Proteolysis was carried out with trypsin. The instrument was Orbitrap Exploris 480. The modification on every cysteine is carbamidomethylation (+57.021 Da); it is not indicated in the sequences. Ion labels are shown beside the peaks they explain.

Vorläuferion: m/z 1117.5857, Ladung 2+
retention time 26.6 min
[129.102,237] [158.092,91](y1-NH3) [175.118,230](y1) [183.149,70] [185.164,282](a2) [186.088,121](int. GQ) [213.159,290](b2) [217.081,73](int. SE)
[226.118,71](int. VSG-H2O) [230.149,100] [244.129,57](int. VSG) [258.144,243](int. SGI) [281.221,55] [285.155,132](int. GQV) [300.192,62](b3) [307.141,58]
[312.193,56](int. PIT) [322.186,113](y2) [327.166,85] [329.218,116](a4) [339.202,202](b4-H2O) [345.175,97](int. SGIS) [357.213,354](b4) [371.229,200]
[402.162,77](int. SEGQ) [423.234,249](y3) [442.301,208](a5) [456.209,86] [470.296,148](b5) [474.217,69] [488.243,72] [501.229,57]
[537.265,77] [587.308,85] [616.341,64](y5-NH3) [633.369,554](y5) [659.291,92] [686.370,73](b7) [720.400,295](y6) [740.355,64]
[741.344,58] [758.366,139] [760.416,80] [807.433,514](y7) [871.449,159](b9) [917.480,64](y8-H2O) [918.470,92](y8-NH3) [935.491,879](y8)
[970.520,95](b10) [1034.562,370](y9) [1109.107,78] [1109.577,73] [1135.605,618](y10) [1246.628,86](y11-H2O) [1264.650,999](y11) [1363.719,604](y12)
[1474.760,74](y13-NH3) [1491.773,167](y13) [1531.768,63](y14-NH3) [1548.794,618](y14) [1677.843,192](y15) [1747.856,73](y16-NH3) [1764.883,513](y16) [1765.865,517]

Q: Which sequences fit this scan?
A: IVSGISEGQVETVQSSPITFR
Confidence in the match: very high